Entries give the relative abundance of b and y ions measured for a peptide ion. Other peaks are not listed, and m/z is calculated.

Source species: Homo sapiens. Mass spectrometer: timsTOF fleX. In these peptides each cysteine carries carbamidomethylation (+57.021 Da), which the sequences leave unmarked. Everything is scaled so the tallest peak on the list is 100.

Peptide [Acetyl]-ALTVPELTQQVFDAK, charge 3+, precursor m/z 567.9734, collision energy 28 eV
328.187 16 b(3)
333.177 31 y(3)
468.743 27 y(8)²⁺
480.245 45 y(4)
579.314 31 y(5)
638.333 100 y(11)²⁺
687.867 26 y(12)²⁺
707.372 34 y(6)
738.391 17 y(13)²⁺
835.431 21 y(7)
936.479 17 y(8)
1049.563 26 y(9)
1178.605 12 y(10)
1275.658 7 y(11)

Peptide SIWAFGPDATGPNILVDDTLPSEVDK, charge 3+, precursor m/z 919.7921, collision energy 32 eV
361.208 25 y(3)
387.203 34 b(3)
458.240 87 b(4)
605.308 82 b(5)
609.298 35 y(11)²⁺
662.330 63 b(6)
665.840 42 y(12)²⁺
674.336 100 y(6)
759.382 37 b(7)
787.420 11 y(7)
856.441 38 y(16)²⁺
874.409 25 b(8)
888.467 26 y(8)
906.965 48 y(17)²⁺
945.446 24 b(9)
1003.494 23 y(9)
1046.494 52 b(10)
1048.523 33 y(20)²⁺
1077.034 40 y(21)²⁺
1118.521 37 y(10)
1150.568 41 y(22)²⁺
1186.087 49 y(23)²⁺
1200.568 24 b(12)
1217.590 26 y(11)

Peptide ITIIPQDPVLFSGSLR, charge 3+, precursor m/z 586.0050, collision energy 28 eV
328.223 61 b(3)
333.682 75 y(6)²⁺
375.235 32 y(3)
432.257 53 y(4)
439.758 44 y(8)²⁺
441.307 52 b(4)
488.285 59 y(9)²⁺
519.289 86 y(5)
658.354 85 y(12)²⁺
666.357 100 y(6)
666.419 31 b(6)
714.896 32 y(13)²⁺
779.441 83 y(7)
781.445 56 b(7)
878.498 34 b(8)
878.509 49 y(8)
975.562 74 y(9)
977.567 33 b(9)
1090.589 7 y(10)
1090.651 31 b(10)
1315.700 6 y(12)

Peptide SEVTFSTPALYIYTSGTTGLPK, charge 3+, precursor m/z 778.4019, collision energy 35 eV
244.166 37 y(2)
316.150 58 b(3)
357.250 48 y(3)
414.271 61 y(4)
417.198 85 b(4)
431.237 85 y(9)²⁺
512.769 50 y(10)²⁺
515.319 34 y(5)
564.266 28 b(5)
616.366 46 y(6)
650.843 51 y(12)²⁺
651.298 88 b(6)
673.388 62 y(7)
707.385 46 y(13)²⁺
752.346 61 b(7)
760.420 63 y(8)
791.430 77 y(15)²⁺
861.468 72 y(9)
885.470 44 y(17)²⁺
920.436 65 b(9)
1009.528 100 y(19)²⁺
1024.531 48 y(10)
1033.520 49 b(10)
1137.615 34 y(11)
1196.583 15 b(11)
1300.678 41 y(12)
1309.667 8 b(12)

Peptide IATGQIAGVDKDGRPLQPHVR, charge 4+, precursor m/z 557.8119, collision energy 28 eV
471.256 73 b(5)
508.299 36 y(4)
530.312 62 y(9)²⁺
584.340 44 b(6)
651.873 66 y(11)²⁺
709.387 44 y(12)²⁺
787.432 64 y(14)²⁺
822.950 100 y(15)²⁺
846.494 9 y(7)
879.492 62 y(16)²⁺
943.521 41 y(17)²⁺